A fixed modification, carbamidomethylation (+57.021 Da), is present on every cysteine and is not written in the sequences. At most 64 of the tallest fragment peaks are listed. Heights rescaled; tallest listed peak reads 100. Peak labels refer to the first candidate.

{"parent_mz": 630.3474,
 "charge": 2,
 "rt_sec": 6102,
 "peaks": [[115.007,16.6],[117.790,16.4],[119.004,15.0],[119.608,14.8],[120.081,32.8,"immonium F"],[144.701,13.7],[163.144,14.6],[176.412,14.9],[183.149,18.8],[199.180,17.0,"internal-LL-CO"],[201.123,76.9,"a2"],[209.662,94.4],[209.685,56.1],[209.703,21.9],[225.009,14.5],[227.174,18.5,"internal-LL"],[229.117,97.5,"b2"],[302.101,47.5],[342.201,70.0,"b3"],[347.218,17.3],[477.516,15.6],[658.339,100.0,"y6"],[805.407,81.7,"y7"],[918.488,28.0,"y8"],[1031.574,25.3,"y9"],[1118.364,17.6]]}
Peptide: VELLFPALDDK
Assignment confidence: high
Modifications: none
Molecular formula: C59H94N12O18
Calculated monoisotopic mass: 1258.6809 Da
Mass error: -0.5 ppm
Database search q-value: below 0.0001
Protein match: Polyphosphate kinase (ppk, A0A3S6QNH4)
Position in protein: 621-631
Protein's organism: Liquorilactobacillus hordei
Measured neutral mass: 1258.680 Da

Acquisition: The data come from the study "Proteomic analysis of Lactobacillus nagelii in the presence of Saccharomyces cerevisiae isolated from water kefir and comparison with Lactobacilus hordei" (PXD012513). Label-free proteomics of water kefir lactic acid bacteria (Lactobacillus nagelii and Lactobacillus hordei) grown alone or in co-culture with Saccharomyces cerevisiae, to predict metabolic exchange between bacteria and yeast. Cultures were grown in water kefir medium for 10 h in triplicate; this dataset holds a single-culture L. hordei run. Recorded for this sample: organism: Liquorilactobacillus hordei; strain: TMW 1.1822; material: whole culture cells; treatment: none (single culture); time: 10 hour; medium: water kefir medium. The protease used was trypsin. The instrument was Q Exactive HF, and the fragmentation method was HCD.